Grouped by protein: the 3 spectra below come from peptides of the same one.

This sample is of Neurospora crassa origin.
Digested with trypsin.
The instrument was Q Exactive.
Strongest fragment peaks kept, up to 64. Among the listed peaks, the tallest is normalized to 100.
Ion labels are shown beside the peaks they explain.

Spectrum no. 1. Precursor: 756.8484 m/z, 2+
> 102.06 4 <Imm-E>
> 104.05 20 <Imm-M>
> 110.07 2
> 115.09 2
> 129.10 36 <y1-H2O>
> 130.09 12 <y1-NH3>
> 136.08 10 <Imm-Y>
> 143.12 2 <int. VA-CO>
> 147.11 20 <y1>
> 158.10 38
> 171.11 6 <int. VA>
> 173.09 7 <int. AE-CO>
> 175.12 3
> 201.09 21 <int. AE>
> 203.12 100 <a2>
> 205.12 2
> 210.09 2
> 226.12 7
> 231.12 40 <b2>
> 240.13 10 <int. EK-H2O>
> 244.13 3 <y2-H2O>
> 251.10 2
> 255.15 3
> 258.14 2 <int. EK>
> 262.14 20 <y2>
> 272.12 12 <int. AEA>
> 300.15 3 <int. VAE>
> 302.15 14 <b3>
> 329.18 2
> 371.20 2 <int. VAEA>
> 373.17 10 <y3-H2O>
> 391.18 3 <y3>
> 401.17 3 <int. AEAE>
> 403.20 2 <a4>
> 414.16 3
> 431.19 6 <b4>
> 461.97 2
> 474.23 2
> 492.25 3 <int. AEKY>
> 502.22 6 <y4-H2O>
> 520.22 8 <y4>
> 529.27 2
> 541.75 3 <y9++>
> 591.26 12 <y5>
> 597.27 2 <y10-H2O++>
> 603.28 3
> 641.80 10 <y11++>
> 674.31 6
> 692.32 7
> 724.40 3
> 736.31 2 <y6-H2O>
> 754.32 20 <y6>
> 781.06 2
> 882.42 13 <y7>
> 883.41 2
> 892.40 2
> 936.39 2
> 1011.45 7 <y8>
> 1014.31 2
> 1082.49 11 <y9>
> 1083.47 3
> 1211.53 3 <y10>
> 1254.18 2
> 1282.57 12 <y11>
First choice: MVAEAEKYAEEDK
Probability correct: 0.99

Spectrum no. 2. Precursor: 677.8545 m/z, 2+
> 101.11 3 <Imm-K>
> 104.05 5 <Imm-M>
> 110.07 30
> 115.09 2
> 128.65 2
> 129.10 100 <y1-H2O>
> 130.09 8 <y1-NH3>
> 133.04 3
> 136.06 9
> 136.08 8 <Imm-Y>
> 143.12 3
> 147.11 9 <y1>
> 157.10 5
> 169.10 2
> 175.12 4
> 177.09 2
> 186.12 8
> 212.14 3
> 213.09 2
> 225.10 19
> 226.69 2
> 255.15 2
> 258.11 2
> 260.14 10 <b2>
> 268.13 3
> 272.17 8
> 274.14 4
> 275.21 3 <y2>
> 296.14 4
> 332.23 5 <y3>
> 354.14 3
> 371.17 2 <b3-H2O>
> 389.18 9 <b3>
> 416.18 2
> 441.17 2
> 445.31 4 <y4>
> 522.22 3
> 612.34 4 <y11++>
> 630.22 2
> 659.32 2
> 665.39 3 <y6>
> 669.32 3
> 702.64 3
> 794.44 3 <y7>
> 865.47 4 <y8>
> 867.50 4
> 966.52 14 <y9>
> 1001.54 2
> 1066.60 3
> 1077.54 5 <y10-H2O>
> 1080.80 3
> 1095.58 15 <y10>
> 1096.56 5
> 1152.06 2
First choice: MKETAEGYLGKK
Probability correct: 0.99

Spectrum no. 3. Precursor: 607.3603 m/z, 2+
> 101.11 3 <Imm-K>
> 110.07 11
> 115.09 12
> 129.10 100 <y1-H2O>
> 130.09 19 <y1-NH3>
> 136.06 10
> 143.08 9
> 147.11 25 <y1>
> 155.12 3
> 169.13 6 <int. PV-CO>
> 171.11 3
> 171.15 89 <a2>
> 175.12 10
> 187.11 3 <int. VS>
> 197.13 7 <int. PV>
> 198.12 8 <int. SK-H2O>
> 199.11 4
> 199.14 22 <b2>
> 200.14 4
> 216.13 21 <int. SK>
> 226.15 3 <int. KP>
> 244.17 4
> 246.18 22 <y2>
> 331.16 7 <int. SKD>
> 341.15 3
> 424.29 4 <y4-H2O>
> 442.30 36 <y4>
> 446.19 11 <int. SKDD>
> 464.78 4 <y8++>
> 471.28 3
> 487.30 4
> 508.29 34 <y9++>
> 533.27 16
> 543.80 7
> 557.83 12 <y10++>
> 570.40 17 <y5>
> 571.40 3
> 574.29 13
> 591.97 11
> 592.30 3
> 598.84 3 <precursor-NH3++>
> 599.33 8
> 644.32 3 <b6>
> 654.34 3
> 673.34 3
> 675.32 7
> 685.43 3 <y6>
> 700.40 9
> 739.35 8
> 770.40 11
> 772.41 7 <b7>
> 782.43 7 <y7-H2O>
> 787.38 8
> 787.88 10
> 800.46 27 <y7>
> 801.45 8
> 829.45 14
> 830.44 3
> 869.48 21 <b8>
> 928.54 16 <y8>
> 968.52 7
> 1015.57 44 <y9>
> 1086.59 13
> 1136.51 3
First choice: VVSKDDKPVVK
Probability correct: 0.99

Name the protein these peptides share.
Endoplasmic reticulum chaperone BiP (grp78, P78695).

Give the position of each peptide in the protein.
VVSKDDKPVVK (129-139), MKETAEGYLGKK (162-173), MVAEAEKYAEEDK (550-562).

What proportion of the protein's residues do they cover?
Out of 661 residues, 36; that is 5%.